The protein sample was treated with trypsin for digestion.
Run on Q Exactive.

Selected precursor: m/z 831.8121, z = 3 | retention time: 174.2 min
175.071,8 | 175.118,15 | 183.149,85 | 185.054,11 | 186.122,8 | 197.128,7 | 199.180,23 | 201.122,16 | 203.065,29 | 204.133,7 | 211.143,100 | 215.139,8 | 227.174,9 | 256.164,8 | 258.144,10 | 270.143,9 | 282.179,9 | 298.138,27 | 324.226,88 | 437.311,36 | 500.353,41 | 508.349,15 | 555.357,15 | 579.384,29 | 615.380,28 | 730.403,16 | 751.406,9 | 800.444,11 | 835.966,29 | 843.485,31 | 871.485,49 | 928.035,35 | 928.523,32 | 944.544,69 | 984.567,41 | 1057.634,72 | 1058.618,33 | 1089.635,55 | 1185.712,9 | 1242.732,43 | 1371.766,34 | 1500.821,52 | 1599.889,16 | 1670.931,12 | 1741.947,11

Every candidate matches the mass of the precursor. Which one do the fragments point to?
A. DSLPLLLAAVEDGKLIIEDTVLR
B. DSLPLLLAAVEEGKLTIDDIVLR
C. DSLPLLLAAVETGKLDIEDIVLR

B
Matches among the b and y ions: 13 for A, 21 for B and 15 for C.

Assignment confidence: 99%
Explained peaks: 211.143 -> internal LP, 324.226 -> internal LPL, 183.149 -> internal LP-CO, 1057.634 -> y9, 944.544 -> y8, 1089.635 -> y20 2+, 1500.821 -> y13, 871.485 -> y16 2+, 1242.732 -> y11, 984.567 -> y18 2+, 500.353 -> y4, 437.311 -> internal LPLL, 928.035 -> y17 2+, 1371.766 -> y12, 843.485 -> y7, 835.966 -> y15 2+, 203.065 -> b2, 579.384 -> internal PLLLAA, 615.380 -> y5, 298.138 -> b3-H2O, 199.180 -> internal LL-CO, 1599.889 -> y14, 730.403 -> y6, 201.122 -> internal SL, 175.118 -> y1, 508.349 -> internal PLLLA, 1670.931 -> y15, 800.444 -> y14 2+, 185.054 -> b2-H2O, 1741.947 -> y16, 1185.712 -> y10, 227.174 -> internal LL, 186.122 -> internal GK, 215.139 -> internal LT, 175.071 -> a2, 256.164 -> internal LAA, 197.128 -> internal LT-H2O